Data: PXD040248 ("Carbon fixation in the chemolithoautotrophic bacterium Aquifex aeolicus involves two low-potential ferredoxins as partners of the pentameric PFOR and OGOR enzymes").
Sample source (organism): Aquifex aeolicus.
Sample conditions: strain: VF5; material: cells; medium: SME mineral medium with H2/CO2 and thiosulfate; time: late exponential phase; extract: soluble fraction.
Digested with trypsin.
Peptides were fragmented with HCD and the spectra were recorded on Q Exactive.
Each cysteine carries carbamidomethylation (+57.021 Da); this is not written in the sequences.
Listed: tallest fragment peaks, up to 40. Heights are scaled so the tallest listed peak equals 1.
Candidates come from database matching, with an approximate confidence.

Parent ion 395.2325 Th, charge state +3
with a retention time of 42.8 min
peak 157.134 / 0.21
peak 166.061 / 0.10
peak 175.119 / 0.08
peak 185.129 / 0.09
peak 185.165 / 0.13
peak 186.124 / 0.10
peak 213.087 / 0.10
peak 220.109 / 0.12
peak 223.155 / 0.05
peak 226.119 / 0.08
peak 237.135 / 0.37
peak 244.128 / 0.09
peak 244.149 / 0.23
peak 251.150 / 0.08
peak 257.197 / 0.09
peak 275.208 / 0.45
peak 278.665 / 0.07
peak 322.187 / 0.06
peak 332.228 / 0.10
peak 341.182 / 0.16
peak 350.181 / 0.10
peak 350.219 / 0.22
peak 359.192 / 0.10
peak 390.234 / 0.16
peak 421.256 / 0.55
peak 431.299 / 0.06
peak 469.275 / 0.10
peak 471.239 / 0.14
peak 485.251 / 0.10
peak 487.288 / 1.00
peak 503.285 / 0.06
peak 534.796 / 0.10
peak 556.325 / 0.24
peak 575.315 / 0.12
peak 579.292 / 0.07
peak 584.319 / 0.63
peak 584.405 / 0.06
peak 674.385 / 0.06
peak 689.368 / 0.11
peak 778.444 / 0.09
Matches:
#1 VHIAYIPDKK | 99%
Mods: none | Formula: C56H90N14O14 | Monoisotopic mass: 1182.6761 Da | Precursor mass error: -0.4 ppm | Backbone bonds with an ion: 7 of 9 | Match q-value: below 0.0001 | Protein: GTP cyclohydrolase 1 (folE, O66603) | Position in protein: 85-94 | Protein's organism: Aquifex aeolicus | Precursor neutral mass: 1182.676 Da | Residues the ladder does not order: V1-H2
Peak annotations:
157.134 int IA-CO
185.129 int IA
213.087 int PD
223.155 int HI-CO
237.135 b2
244.128 int DK
244.149 y4++
251.150 int HI
257.197 y2-H2O
275.208 y2
322.187 int HIA
341.182 int PDK
350.219 b3
390.234 y3
421.256 b4
469.275 y4-H2O
485.251 int HIAY
487.288 y4
556.325 a5
584.319 b5